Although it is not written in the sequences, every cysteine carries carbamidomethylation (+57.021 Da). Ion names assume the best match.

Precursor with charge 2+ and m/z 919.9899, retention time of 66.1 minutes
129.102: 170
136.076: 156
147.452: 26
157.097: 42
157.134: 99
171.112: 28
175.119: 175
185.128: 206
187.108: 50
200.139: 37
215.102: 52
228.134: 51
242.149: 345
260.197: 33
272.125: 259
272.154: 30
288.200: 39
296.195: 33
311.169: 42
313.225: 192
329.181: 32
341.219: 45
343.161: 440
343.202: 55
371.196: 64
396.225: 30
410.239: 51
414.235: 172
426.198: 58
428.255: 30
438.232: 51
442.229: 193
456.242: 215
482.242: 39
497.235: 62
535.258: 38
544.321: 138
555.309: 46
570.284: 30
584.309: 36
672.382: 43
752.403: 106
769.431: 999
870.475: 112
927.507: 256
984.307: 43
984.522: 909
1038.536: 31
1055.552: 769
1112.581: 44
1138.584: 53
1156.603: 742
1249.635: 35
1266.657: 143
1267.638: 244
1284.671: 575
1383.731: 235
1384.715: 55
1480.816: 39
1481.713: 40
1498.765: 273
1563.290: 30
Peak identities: int(GV-CO) 129.102 | int(GV) 157.097 | a2 157.134 | y1 175.119 | b2 185.128 | int(VD-CO) 187.108 | int(VQ-CO) 200.139 | int(VD) 215.102 | int(VQ) 228.134 | b3 242.149 | int(GVD) 272.125 | y2 288.200 | int(VQT-H2O) 311.169 | a4 313.225 | int(VQT) 329.181 | b4 341.219 | int(DVQ) 343.161 | int(GVDV) 371.196 | a5 428.255 | b5-H2O 438.232 | int(VDVQ) 442.229 | b5 456.242 | int(PGAGAQ) 482.242 | y5 544.321 | b6 555.309 | y13-NH3(2+) 570.284 | y7 672.382 | y8-NH3 752.403 | y8 769.431 | y9 870.475 | y10 927.507 | y11 984.522 | y12-NH3 1038.536 | y12 1055.552 | y13-H2O 1138.584 | y13 1156.603 | y14-H2O 1266.657 | y14-NH3 1267.638 | y14 1284.671 | y15 1383.731 | y15+i 1384.715 | y16-NH3 1481.713 | y16 1498.765
ID: IAGVDVQTAGGTPGAGAQIR
Est. probability: 0.99
Also possible: -
PTMs: none
Theoretical neutral mass: 1837.9646 Da
Error: +0.3 ppm
Matched intensity: 90%
Bond coverage: 15 of 19
Observed mass: 1837.965 Da

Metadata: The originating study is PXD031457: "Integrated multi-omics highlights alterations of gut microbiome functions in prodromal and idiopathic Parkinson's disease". Experimental condition: organism: human gut metagenome; material: feces. Proteins were cut into peptides with trypsin. Instrument | Q Exactive HF.